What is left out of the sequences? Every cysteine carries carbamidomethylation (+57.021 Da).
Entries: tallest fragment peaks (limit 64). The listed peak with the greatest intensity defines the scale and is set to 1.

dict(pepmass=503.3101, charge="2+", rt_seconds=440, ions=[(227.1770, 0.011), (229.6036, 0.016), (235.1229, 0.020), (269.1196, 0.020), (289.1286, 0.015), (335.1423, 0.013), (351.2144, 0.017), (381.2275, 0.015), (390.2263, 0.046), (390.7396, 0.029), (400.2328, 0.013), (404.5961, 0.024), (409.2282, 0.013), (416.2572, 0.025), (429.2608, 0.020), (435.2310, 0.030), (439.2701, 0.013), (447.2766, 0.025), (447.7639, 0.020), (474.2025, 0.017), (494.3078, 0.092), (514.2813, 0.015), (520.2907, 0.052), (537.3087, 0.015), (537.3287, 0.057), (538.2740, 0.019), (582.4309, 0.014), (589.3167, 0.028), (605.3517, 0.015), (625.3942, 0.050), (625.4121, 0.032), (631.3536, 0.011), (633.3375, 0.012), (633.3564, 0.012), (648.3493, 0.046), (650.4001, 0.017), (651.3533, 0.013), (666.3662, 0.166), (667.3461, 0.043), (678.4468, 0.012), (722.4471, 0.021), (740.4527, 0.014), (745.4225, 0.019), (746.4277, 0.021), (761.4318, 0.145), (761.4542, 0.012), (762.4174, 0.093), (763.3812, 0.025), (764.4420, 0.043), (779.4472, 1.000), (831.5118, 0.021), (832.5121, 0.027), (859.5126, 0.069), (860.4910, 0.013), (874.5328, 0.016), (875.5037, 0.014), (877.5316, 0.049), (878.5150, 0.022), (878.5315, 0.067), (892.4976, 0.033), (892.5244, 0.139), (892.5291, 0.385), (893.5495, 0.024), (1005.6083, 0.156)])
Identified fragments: 227.1770 -> b2 | 381.2275 -> y3 | 390.2263 -> y6^2 | 494.3078 -> precursor-18^2 | 520.2907 -> y4-17 | 537.3287 -> y4 | 625.4121 -> b5 | 648.3493 -> y5-18 | 666.3662 -> y5 | 722.4471 -> b6 | 761.4318 -> y6-18 | 762.4174 -> y6-17 | 779.4472 -> y6 | 831.5118 -> a7 | 859.5126 -> b7 | 874.5328 -> y7-18 | 875.5037 -> y7-17 | 892.5291 -> y7
Potential peptides:
1. IIIERPHK (prob. 0.99)
Formula: C46H80N14O11 | Mass error: -7.4 ppm | Backbone bonds with an ion: 7 of 7 | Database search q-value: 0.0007 | Protein match: Small ribosomal subunit protein uS3 (rpsC, Q9A8U7) | Protein's organism: Caulobacter vibrioides | Measured neutral mass: 1004.606 Da | Residues whose order the peaks leave open: none

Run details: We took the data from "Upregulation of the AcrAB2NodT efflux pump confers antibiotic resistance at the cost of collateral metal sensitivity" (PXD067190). The specimen is from Caulobacter vibrioides. Recorded for this sample: material: whole cells (total protein fraction). Protein cleavage by trypsin. Note that the instrument was timsTOF Pro.